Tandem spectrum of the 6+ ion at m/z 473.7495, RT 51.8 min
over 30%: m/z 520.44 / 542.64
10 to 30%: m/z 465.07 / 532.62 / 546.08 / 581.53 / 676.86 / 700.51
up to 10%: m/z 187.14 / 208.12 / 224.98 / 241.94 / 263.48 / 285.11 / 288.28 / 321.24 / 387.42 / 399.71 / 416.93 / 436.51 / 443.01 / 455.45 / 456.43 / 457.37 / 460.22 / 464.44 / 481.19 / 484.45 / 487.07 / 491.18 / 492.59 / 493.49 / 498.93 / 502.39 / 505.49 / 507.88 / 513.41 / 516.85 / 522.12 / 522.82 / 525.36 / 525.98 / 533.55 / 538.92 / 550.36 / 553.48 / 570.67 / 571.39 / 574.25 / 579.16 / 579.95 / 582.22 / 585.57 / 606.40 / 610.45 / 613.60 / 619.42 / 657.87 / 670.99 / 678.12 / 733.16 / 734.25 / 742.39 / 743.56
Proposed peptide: LQFHDVAGDIFHQQC[Carbamidomethyl]KRNE[Methyl]LVIR
Conf.: 0.30
Next best: LQFHDVAGDIFHQQC[Carbamidomethyl]KR[Methyl]NELVIR [0.25]; LQFHDVAGDIFHQQC[Carbamidomethyl]K[Methyl]RNELVIR [0.10]; LQFHDVAGD[Methyl]IFHQQC[Carbamidomethyl]KRNELVIR [0.10]
Observed mass: 2836.453 Da
Peak annotations (first sequence):
ion	m/z
b2-NH3+	224.98
b2+	241.94
b4+	525.98
y12+++	532.62
b14+++	546.08
y13+++	581.53

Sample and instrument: organism=Homo sapiens. The sample: genotype: G6PD site-specific acetyl-lysine K408; extract: in-gel trypsin digest of G6PD band. enzyme=trypsin. Fragmentation by CID; spectra measured on LTQ Orbitrap. MS2 resolution: low (0.5 m/z tolerance).